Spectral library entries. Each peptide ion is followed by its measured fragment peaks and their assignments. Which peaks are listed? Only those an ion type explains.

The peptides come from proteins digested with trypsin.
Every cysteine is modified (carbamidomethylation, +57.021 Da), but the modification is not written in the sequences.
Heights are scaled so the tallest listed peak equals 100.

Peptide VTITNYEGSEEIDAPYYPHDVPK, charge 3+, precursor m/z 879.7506
129.102 22 y1-18
136.076 26 immonium Y
147.113 14 y1
173.128 26 a2
183.112 15 b2-18
187.144 19 internal TI-28
201.123 37 b2
215.138 20 internal TI
216.098 12 internal TN
217.082 12 internal SE
229.118 6 internal ID
233.128 12 internal PY-28
244.165 37 y2
261.123 14 internal PY
296.196 23 b3-18
312.155 11 internal DVP
343.233 14 y3
350.145 6 internal PHD
415.254 11 b4
449.214 25 internal PHDV
458.259 6 y4
558.278 32 y9^2
773.322 11 internal PYYPHD
855.434 29 y7
1018.495 10 y8
1115.549 100 y9
1186.579 28 y10
1301.616 30 y11
1414.698 7 y12
1415.698 10 y12+i
Posterior probability: 99%

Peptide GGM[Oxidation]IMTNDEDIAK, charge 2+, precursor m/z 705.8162
129.102 31 y1-18
130.086 12 y1-17
147.113 24 y1
185.128 8 internal IA
198.087 10 b3-64
218.149 23 y2
262.085 100 b3
331.234 15 y3
347.175 17 a4
375.169 11 b4
446.260 12 y4
474.145 10 internal NDED
575.302 9 y5
673.813 11 parent-64^2
690.329 11 y6
804.373 22 y7
905.419 76 y8
1018.449 10 y9-18
1036.460 80 y9
1149.538 34 y10
Posterior probability: 99%

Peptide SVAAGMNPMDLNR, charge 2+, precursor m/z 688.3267
159.112 58 a2
175.119 15 y1
187.107 51 b2
200.102 10 internal AAG
258.144 51 b3
368.192 11 b5-18
373.186 11 y6^2
402.245 27 y3
517.272 9 y4
745.364 100 y6
859.407 50 y7
990.446 18 y8
1047.468 57 y9
1118.506 30 y10
1189.543 33 y11
Posterior probability: 99%

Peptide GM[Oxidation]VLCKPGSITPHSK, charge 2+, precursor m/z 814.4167
129.102 19 y1-18
130.086 6 y1-17
205.064 43 b2
234.145 9 y2
235.118 9 internal PH
240.133 15 b3-64
274.122 9 internal LC
289.133 31 internal CK
304.132 46 b3
371.203 16 y3
417.216 19 b4
468.255 63 y4
513.249 8 b5-64
569.305 5 y5
577.247 9 b5
782.421 63 parent-64^2
905.483 22 y9-18
923.493 100 y9
995.539 6 b10-64
1051.587 15 y10
1160.573 6 b11
1211.616 35 y11
1324.696 7 y12
Posterior probability: 99%

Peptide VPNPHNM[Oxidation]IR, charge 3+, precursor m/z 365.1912
110.072 23 immonium H
169.133 9 a2
175.119 28 y1
311.674 42 y5-64^2
332.168 15 y8^3
343.674 91 y5^2
360.201 41 y6-64^2
371.241 9 y3-64
392.200 100 y6^2
440.709 12 y7-17^2
449.220 12 y7^2
465.748 8 y8-64^2
485.283 38 y4-64
497.748 16 y8^2
549.281 56 y4
622.342 19 y5-64
686.340 24 y5
719.394 92 y6-64
783.393 67 y6
Posterior probability: 99%